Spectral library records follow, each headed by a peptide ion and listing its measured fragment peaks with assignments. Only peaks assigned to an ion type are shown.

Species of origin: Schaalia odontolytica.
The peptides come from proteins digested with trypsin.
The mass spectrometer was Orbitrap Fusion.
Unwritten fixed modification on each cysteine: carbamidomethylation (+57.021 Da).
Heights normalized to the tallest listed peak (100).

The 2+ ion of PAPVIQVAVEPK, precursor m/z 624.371
(129.10,10) y1-H2O
(141.10,9) a2
(147.11,7) y1
(169.10,10) b2
(244.16,12) y2
(531.32,6) y10-H2O++
(543.32,8) y5
(642.39,11) y6
(770.44,25) y7
(883.52,46) y8
(982.60,9) y9
(1079.65,100) y10
(1150.69,5) y11
Estimated probability: 99%